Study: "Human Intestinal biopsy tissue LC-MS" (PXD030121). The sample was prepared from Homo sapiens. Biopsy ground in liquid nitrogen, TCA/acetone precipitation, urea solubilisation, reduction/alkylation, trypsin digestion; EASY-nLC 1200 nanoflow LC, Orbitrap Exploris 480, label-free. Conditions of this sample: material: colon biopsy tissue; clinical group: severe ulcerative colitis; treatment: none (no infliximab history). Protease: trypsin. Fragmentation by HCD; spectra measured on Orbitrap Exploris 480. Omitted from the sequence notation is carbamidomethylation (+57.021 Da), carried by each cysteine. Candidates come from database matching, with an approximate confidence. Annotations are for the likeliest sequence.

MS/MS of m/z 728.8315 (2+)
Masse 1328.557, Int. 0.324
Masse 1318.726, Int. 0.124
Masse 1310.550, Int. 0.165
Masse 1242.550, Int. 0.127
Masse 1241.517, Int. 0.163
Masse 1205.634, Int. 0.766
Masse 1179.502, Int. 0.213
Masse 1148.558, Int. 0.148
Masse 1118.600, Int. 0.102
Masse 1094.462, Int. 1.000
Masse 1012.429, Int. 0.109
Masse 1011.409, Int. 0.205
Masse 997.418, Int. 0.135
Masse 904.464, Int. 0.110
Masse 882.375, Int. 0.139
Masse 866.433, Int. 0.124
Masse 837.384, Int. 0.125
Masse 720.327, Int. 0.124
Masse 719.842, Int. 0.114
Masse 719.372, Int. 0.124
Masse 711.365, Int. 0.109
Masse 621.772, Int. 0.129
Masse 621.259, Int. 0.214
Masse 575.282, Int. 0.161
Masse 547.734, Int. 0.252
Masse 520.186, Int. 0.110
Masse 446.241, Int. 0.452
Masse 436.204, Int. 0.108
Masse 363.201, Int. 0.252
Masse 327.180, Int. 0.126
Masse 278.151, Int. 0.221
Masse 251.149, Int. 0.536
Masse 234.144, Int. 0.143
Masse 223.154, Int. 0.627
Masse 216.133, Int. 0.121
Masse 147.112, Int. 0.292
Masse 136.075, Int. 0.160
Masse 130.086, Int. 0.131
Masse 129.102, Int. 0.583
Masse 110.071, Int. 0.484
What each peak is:
y1 +K	147.112
y2 +M	278.151
y4 +PA	446.241
y5 +E	575.282
y7 +FD	837.384
y8 +C	997.418
y9 +P	1094.462
y9^2	547.734
y10 +F	1241.517
y10^2	621.259
y11 +S	1328.557
b2 +KS	216.133
b3 +F	363.201
b7	882.375
b8 +E	1011.409
b10 +PA	1179.502
b11 +M	1310.550
y1-18	129.102
y1-17	130.086
precursor-17^2	720.327
int PCFD	520.186
Call: KSFPCFDEPAMK - 0.99
PTMs: only the fixed ones
Precursor mass error: -2.9 ppm
Matched intensity: 56%
Bond coverage: 9 of 11
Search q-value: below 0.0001
Source protein: Aminopeptidase N (ANPEP, P15144)
Location: 219-230
Taxon: Homo sapiens
Observed mass: 1455.648 Da
Order taken from the database: F6-D7, P9-A10